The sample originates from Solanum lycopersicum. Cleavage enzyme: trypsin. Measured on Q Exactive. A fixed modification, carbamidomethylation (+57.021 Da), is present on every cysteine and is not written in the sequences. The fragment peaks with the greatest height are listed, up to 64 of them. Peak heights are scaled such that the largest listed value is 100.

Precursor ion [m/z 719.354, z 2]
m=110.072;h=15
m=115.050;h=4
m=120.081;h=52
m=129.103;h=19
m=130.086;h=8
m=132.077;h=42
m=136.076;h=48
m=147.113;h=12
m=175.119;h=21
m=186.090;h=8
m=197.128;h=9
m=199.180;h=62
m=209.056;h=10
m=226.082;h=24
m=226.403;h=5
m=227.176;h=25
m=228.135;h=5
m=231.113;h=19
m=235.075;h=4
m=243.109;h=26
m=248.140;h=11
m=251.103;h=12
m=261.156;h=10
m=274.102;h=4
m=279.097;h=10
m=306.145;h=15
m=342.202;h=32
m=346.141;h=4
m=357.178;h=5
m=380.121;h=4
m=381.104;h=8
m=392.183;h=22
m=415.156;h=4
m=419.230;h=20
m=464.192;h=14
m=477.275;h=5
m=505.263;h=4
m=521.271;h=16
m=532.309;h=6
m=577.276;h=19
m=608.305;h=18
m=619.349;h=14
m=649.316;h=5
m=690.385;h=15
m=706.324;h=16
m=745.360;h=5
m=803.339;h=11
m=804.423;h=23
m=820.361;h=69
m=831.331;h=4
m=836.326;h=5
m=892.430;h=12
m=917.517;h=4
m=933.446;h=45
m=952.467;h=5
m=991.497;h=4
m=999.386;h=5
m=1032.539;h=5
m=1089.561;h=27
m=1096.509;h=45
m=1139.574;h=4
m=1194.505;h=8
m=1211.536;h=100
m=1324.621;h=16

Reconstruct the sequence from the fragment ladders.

Taking the precursor at m/z 719.354 with its charge of 2+, we get a neutral mass of 1436.693 Da.

y series, read from the C-terminus, starting from water plus a proton (19.018):
y1 175.119: +156.101 = R
y3 464.192: +289.073 = a gap, perhaps C(+57.02) + E
y4 577.276: +113.084 = L/I
y5 706.324: +129.048 = E
y6 820.361: +114.037 = N
y7 933.446: +113.085 = L/I
y8 1096.509: +163.063 = Y
y9 1211.536: +115.027 = D
y10 1324.621: +113.085 = L/I
From the end of the y ladder to the whole peptide (MH+): 113.08 = L/I

Start at 1.007 (a proton) and follow the b series from the N-terminus:
b2 227.176: +226.169 = perhaps L/I + L/I
b3 342.202: +115.026 = D
b4 505.263: +163.061 = Y

Reading, N- to C-terminus: LLDYLNEL[289.073]R (unresolved stretches are given as masses). Any L could be I.

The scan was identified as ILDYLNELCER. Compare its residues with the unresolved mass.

The gap of 289.073 is C(cam)E, calculated 289.073.
Whole peptide: calculated 1436.697 Da, measured 1436.693.

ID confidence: confident
Ions assigned: y1 = 175.12 | y3 = 464.19 | y4 = 577.28 | y5 = 706.32 | y6 = 820.36 | y7 = 933.45 | y8 = 1096.51 | y9 = 1211.54 | y10 = 1324.62 | b2 = 227.18 | b3 = 342.20 | b4 = 505.26 | y6-NH3 = 803.34 | y9-NH3 = 1194.51 | a2 = 199.18 | LN internal = 228.14 | DY-CO internal = 251.10 | DY internal = 279.10 | LNE internal = 357.18 | LDY internal = 392.18 | imm Y = 136.08